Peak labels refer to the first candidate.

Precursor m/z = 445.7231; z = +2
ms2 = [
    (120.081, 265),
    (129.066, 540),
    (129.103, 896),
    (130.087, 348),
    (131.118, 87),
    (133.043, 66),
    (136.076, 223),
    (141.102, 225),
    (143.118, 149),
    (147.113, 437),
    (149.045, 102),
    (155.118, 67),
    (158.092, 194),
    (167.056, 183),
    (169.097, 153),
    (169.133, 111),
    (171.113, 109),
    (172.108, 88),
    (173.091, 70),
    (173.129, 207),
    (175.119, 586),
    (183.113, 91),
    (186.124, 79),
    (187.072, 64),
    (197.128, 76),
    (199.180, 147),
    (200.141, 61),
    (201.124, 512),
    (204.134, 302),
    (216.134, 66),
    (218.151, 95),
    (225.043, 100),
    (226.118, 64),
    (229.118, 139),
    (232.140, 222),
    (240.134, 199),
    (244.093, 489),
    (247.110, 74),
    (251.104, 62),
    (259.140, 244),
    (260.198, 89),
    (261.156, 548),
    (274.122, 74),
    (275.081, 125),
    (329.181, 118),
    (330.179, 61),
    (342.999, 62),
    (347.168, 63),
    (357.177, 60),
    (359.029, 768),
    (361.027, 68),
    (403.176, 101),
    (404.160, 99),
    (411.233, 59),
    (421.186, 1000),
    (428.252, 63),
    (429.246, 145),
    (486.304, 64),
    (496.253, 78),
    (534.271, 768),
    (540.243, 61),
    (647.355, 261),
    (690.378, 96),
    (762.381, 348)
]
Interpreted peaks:
147.11	y1
204.13	y2
261.16	y3
421.19	y4
534.27	y5
647.36	y6
762.38	y7
129.07	b2
244.09	b3
357.18	b4
129.10	y1-H2O
130.09	y1-NH3
186.12	y2-H2O
403.18	y4-H2O
404.16	y4-NH3
329.18	a4
275.08	internal C[Carbamidomethyl]GG
133.04	immonium C(cam)
Interpretation: GADLIC[Carbamidomethyl]GGK
Confidence: 99%
Mods: carbamidomethylation on C6 | Molecular formula: C36H63N11O13S | Theoretical neutral mass: 889.4328 Da | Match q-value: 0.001 | Residues whose order the peaks leave open: G1-A2

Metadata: The protease here was trypsin. Recorded with HCD fragmentation (instrument: Q Exactive).